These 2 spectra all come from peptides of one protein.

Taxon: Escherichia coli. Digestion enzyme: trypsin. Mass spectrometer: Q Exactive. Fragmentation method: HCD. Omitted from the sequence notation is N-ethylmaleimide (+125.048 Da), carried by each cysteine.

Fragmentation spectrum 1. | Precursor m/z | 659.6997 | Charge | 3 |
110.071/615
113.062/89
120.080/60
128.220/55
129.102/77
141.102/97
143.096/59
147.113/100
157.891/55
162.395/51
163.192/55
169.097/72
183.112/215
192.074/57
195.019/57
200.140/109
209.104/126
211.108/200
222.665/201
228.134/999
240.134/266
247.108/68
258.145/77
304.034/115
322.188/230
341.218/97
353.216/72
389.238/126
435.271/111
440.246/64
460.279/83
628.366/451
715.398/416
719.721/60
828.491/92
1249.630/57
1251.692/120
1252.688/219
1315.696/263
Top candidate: INILAHPATAM[Oxidation]ISPAALEK
Match probability: 99%
Fragment matches:
110.071/615 (imm. H)
113.062/89 (?)
120.080/60 (?)
128.220/55 (?)
129.102/77 (y1-H2O)
141.102/97 (internal PA-CO)
143.096/59 (?)
147.113/100 (y1)
157.891/55 (?)
162.395/51 (?)
163.192/55 (?)
169.097/72 (internal PA)
183.112/215 (?)
192.074/57 (?)
195.019/57 (?)
200.140/109 (a2)
209.104/126 (internal AH)
211.108/200 (b2-NH3)
222.665/201 (?)
228.134/999 (b2)
240.134/266 (internal PAA)
247.108/68 (?)
258.145/77 (y2-H2O)
304.034/115 (?)
322.188/230 (internal LAH)
341.218/97 (b3)
353.216/72 (internal PAAL)
389.238/126 (y3)
435.271/111 (internal ILAH)
440.246/64 (?)
460.279/83 (y4)
628.366/451 (y6)
715.398/416 (y7)
719.721/60 (?)
828.491/92 (y8)
1249.630/57 (?)
1251.692/120 (y13-CH4SO)
1252.688/219 (?)
1315.696/263 (y13)

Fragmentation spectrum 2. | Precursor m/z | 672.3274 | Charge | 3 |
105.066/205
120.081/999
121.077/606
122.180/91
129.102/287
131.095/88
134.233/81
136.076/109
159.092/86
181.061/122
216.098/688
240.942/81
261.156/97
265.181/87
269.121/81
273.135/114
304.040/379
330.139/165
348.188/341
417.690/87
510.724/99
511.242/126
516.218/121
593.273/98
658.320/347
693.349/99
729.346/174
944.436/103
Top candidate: SQNWPPTLFNTAFYSNK
Match probability: 99%
Fragment matches:
105.066/205 (?)
120.081/999 (imm. F)
121.077/606 (?)
122.180/91 (?)
129.102/287 (y1-H2O)
131.095/88 (?)
134.233/81 (?)
136.076/109 (imm. Y)
159.092/86 (imm. W)
181.061/122 (?)
216.098/688 (b2)
240.942/81 (?)
261.156/97 (y2)
265.181/87 (?)
269.121/81 (?)
273.135/114 (?)
304.040/379 (?)
330.139/165 (b3)
348.188/341 (y3)
417.690/87 (?)
510.724/99 (?)
511.242/126 (y4)
516.218/121 (b4)
593.273/98 (?)
658.320/347 (y5)
693.349/99 (y12-NH3++)
729.346/174 (y6)
944.436/103 (y8)

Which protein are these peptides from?
Glutathione-binding protein GsiB (gsiB, Q8X6V9).

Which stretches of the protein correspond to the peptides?
INILAHPATAMISPAALEK (155-173), SQNWPPTLFNTAFYSNK (426-442).

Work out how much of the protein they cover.
36 of 512 amino acid residues (7%).